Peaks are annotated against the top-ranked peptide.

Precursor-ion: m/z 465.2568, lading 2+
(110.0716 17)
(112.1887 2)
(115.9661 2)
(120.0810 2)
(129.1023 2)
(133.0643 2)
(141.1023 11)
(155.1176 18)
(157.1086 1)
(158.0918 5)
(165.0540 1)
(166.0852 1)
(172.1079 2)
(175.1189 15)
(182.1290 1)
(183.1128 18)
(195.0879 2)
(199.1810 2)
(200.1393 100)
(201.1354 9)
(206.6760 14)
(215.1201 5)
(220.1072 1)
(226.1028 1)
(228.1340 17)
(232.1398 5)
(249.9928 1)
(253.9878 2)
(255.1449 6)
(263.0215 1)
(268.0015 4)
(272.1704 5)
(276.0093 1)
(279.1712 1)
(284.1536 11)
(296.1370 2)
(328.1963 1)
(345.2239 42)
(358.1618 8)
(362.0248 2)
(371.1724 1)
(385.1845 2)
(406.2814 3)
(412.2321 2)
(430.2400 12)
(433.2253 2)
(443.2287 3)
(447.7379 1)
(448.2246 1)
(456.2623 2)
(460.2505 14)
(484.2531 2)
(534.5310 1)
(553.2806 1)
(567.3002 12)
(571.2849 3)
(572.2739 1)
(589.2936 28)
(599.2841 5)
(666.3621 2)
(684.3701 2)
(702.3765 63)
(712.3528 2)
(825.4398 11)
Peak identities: 175.1189 y_1 | 232.1398 y_2 | 345.2239 y_3 | 460.2505 y_4 | 589.2936 y_5 | 702.3765 y_6 | 228.1340 b_2 | 157.1086 y_1-H2O | 158.0918 y_1-NH3 | 328.1963 y_3-NH3 | 443.2287 y_4-NH3 | 571.2849 y_5-H2O | 684.3701 y_6-H2O | 200.1393 a_2 | 358.1618 int IED
Potential peptides: {"NIIEDLGR": "99%"}
Theoretical neutral mass: 928.4978 Da
Cleavages seen: 6 of 7
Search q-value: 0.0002

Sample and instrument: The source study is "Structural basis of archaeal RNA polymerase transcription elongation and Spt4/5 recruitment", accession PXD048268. Derived from Pyrococcus furiosus. Sample details: strain: HisOnly; material: His-tag affinity eluate from cell lysate; genotype: plasmid expressing 6xHis-tag only; treatment: pulldown bait: His-tag only (control); time: 12 hours growth; medium: half-strength SME with yeast extract, peptone, pyruvate; setting: 95 °C, anaerobic. Protein digestion was performed with trypsin. The instrument used was Q Exactive HF.